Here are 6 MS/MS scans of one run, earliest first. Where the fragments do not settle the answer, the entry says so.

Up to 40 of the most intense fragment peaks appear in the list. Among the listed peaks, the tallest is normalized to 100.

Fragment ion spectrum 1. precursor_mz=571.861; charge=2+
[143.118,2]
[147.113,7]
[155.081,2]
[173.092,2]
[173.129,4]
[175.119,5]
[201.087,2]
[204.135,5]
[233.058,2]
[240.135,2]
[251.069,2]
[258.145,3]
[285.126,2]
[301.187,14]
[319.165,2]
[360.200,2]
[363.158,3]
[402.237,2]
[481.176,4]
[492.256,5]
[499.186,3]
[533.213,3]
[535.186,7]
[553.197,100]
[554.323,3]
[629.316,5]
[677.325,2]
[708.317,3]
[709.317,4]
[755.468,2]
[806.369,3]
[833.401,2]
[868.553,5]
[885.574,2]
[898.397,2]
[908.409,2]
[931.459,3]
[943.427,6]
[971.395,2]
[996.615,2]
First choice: KELK(+14.02)ELIQK
Estimated confidence: doubtful
Precursor neutral mass: 1141.707 Da
Assignments: 147.113 y1, 868.553 b7, 258.145 b2, 755.468 b6, 885.574 y7, 996.615 b8, 240.135 b2-H2O

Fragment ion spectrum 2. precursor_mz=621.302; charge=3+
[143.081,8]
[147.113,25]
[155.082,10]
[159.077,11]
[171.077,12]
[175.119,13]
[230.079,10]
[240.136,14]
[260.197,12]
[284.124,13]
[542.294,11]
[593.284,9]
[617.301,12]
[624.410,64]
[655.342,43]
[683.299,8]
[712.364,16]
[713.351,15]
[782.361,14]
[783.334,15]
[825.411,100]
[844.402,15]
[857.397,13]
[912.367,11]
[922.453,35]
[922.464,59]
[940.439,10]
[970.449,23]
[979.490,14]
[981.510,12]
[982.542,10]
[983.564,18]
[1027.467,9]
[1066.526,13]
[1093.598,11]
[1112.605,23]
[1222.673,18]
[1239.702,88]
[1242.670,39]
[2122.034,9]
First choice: TGP(+15.99)P(+15.99)GPSGISGPP(+15.99)GP(+15.99)P(+15.99)GPAGK
Estimated confidence: doubtful
Also possible: TGPP(+15.99)GP(+15.99)SGISGPP(+15.99)GP(+15.99)P(+15.99)GPAGK, doubtful
Precursor neutral mass: 1860.884 Da
Assignments for the first candidate: 825.411 y9, 922.464 y10, 655.342 y7, 147.113 y1, 712.364 y8, 979.490 y11, 284.124 int GP(+15.99)P(+15.99), 1066.526 y12, 542.294 y6, 159.077 b2, 940.439 b11, 683.299 b8

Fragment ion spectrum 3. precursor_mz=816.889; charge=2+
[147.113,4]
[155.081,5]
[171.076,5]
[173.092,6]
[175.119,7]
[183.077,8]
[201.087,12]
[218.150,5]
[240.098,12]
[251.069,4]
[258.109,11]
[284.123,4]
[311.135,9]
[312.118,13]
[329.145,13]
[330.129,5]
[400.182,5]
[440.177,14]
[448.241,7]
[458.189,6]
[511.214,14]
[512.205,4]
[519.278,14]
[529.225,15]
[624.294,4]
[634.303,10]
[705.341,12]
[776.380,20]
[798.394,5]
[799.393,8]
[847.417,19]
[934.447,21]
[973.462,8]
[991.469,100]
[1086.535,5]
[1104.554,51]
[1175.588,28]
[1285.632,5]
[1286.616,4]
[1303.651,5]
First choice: EAQ(+0.98)QALGSAAADATEAK
Estimated confidence: fairly confident
Also possible: EAQQ(+0.98)ALGSAAADATEAK, doubtful
Theoretical neutral mass: 1631.7639 Da; Cleavages seen: 14 of 16; Precursor neutral mass: 1631.763 Da
Assignments for the first candidate: 991.469 y11, 1104.554 y12, 1175.588 y13, 934.447 y10, 776.380 y8, 847.417 y9, 529.225 b5, 511.214 b5-H2O, 440.177 b4-H2O, 519.278 y5, 329.145 int AQ(+0.98)Q, 312.118 b3-H2O, 705.341 y7, 201.087 b2, 258.109 int Q(+0.98)Q, 634.303 y6, 183.077 b2-H2O, 973.462 y11-H2O, 448.241 y4, 173.092 a2, 458.189 b4, 218.150 y2, 330.129 b3, 1285.632 y14-H2O, 1303.651 y14, 1086.535 y12-H2O, 400.182 int AQ(+0.98)QA, 147.113 y1, 624.294 b6-H2O, 1286.616 y14-NH3

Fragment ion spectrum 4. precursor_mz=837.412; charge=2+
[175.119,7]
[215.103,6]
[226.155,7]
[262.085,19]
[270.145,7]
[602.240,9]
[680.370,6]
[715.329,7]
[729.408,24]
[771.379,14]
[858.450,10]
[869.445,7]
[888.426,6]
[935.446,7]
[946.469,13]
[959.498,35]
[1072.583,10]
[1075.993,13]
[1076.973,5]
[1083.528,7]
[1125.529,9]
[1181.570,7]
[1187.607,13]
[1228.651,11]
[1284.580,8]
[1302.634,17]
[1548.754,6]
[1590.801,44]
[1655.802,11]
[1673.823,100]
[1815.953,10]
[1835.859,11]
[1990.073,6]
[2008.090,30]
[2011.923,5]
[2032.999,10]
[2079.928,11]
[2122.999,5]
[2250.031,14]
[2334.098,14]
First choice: AGDKDDITEPAVCALR
Estimated confidence: fairly confident
Theoretical neutral mass: 1672.8090 Da; Cleavages seen: 7 of 15; Precursor neutral mass: 1672.809 Da
Assignments: 1673.823 prec, 959.498 y9, 729.408 y7, 1302.634 y12, 1187.607 y11, 858.450 y8, 1072.583 y10, 602.240 b6, 715.329 b7, 175.119 y1

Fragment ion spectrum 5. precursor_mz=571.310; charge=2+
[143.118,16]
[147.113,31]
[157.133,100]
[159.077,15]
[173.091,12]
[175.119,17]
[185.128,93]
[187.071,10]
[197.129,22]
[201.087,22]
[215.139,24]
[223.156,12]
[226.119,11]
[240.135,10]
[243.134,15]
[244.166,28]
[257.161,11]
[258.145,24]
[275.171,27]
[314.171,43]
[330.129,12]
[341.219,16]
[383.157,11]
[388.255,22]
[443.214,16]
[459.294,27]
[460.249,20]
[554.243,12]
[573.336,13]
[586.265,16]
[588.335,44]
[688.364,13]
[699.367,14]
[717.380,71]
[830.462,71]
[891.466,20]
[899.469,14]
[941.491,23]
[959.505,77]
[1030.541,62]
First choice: unidentified
Precursor neutral mass: 1140.605 Da

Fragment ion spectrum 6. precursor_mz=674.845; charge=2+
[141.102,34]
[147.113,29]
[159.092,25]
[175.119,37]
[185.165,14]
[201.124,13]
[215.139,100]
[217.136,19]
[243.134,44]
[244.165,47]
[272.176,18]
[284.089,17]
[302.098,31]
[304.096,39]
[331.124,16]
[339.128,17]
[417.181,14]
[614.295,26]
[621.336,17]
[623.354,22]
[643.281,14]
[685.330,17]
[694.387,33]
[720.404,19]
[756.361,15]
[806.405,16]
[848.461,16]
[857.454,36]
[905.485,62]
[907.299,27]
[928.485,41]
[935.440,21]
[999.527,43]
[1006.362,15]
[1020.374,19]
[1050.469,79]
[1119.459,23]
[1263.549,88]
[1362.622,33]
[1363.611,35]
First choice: SENLGQVLFGER
Estimated confidence: fairly confident
Theoretical neutral mass: 1347.6783 Da; Cleavages seen: 6 of 11; Precursor neutral mass: 1347.675 Da
Assignments: 905.485 y8, 175.119 y1, 720.404 y6, 621.336 y5, 848.461 y7, 331.124 b3

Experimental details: Organism: Homo sapiens. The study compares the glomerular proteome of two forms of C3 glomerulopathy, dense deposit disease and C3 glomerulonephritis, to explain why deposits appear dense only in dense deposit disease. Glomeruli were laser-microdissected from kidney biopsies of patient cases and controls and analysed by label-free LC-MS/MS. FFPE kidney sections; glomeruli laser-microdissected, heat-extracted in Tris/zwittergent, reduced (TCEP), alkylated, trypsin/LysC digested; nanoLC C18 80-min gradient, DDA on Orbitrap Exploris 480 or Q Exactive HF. Sample conditions: material: laser-microdissected glomeruli (FFPE kidney biopsy); clinical group: dense deposit disease. Proteolytic enzyme: trypsin.